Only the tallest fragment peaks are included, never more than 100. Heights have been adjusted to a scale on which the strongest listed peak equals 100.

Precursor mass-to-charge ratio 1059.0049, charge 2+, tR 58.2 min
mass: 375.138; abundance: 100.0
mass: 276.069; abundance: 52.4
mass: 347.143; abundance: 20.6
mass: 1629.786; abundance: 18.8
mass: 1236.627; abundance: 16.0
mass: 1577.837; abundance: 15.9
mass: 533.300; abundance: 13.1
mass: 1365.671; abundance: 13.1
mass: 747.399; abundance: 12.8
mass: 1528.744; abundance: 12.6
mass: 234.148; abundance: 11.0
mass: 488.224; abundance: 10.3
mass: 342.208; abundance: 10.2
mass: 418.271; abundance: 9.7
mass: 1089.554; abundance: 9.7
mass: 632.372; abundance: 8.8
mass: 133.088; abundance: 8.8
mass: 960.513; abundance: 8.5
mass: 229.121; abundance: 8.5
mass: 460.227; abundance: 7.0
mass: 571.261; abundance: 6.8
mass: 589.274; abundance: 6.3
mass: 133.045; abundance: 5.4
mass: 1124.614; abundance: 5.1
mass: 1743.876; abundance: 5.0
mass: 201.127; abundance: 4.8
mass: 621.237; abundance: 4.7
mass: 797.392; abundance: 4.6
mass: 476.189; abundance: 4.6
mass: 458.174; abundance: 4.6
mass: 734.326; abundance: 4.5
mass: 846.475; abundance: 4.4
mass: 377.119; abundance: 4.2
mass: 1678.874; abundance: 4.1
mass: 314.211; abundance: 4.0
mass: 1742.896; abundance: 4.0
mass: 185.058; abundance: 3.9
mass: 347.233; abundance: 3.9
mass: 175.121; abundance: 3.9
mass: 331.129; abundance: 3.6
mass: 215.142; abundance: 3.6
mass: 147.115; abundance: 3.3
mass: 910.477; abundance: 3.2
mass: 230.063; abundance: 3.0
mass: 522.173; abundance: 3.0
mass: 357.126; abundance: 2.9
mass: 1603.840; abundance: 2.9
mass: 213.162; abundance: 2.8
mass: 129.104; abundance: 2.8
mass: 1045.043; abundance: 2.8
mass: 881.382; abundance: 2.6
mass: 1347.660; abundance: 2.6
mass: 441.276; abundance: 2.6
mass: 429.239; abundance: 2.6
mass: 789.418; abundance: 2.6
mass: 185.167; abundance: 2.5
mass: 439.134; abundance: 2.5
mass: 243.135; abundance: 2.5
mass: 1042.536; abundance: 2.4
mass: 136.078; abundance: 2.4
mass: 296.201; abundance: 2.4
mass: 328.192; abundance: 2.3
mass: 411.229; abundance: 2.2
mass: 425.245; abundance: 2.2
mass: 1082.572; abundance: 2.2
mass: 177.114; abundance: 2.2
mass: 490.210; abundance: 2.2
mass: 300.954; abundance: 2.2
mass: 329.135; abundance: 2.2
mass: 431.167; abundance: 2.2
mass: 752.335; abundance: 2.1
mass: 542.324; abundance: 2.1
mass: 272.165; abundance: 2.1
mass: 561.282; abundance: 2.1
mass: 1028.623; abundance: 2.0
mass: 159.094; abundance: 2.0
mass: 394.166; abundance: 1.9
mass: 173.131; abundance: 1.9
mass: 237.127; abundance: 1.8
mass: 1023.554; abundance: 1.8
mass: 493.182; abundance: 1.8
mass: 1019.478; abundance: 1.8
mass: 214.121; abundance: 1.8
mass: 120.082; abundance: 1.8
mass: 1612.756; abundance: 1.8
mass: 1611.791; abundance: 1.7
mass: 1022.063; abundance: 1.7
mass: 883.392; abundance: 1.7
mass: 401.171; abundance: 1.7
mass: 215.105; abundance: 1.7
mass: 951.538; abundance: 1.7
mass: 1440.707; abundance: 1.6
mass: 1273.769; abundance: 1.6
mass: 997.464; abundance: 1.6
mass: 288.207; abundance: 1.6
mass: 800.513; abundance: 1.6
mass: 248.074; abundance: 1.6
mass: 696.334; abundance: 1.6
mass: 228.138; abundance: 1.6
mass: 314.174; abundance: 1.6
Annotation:
mz,ion
147.115,y1 +K
234.148,y2 +S
347.233,y3 +L
418.271,y4 +A
533.300,y5 +D
632.372,y6 +V
747.399,y7 +D
846.475,y8 +V
960.513,y9 +N
1089.554,y10 +E
1236.627,y11 +F
1365.671,y12 +E
1528.744,y13 +Y
1629.786,y14 +T
276.069,b2 +C[Carbamidomethyl]D
375.138,b3 +V
488.224,b4 +I
589.274,b5 +T
752.335,b6 +Y
881.382,b7 +E
129.104,y1-H2O
1347.660,y12-H2O
1612.756,y14-NH3
357.126,b3-H2O
571.261,b5-H2O
734.326,b6-H2O
133.045,a1
248.074,a2
347.143,a3
460.227,a4
173.131,int LS-CO
185.167,int VI-CO
201.127,int LS
213.162,int VI
214.121,int NV
215.105,int DV
215.142,int IT
272.165,int ALS
296.201,int VIT-H2O
314.174,int VDV
314.211,int VIT
328.192,int DVI
394.166,int TYE
401.171,int DVDA
429.239,int DVIT
120.082,immonium F
136.078,immonium Y
What it could be:
1. C[Carbamidomethyl]DVITYEFENVDVDALSK - 99%
Modifications: carbamidomethylation on C1; Elemental formula: C92H141N21O34S; Monoisotopic mass: 2115.9671 Da; Precursor error: +13.3 ppm; Explained intensity: 71%; Backbone bonds with an ion: 16 of 17; From protein: N5-carboxyaminoimidazole ribonucleotide synthase (purK, A0AAW8RAD9); Residues: 73-90; Organism: Carnobacterium divergens; Precursor neutral mass: 2115.995 Da; Residues the ladder does not order: C1-D2

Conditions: Sample details: material: bacterial cells; medium: meat simulation medium; time: exponential growth phase. The proteins had been digested by trypsin. The instrument was Q Exactive HF-X, and the fragmentation method was HCD.